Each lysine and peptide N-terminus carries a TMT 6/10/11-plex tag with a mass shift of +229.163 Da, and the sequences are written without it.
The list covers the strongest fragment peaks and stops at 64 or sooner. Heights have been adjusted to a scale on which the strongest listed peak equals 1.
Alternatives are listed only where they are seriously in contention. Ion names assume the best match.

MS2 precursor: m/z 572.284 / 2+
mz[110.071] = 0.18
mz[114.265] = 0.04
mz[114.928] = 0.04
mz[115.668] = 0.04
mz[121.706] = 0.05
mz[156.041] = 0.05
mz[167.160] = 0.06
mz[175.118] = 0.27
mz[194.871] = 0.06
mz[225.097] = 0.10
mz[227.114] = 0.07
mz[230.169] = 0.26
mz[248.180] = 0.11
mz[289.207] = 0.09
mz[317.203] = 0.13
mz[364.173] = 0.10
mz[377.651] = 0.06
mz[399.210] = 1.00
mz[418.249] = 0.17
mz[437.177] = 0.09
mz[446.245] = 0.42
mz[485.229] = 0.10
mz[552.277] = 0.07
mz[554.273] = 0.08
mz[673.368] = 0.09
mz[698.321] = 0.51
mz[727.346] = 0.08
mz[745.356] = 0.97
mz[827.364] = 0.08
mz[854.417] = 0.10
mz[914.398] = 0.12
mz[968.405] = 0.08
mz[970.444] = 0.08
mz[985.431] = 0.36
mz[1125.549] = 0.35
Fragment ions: 399.21: y3 | 745.36: b5 | 698.32: y6 | 446.25: b2 | 175.12: y1 | 230.17: intact tag | 110.07: imm H | 418.25: a2 | 317.20: b1 | 485.23: b7(2+) | 225.10: HS internal | 289.21: a1 | 437.18: PSDH internal | 727.35: b5-H2O | 827.36: y7
Putative peptide: SEPSDHSR (confidence 85%)
Theoretical neutral mass: 1142.5519 Da; Explained intensity: 69%; Protein: Tight junction protein 1 (TJP1, O97758); Observed mass: 1142.553 Da; Order not shown by the fragments: P3-D5, H6-S7

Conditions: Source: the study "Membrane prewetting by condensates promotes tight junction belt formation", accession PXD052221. The sample material stems from Canis lupus familiaris. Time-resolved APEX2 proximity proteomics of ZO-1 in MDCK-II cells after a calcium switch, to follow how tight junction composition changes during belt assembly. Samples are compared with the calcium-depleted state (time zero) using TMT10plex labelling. Sample details: strain: MDCK-II. Proteins were digested with trypsin. The instrument in this experiment was Orbitrap Fusion Lumos.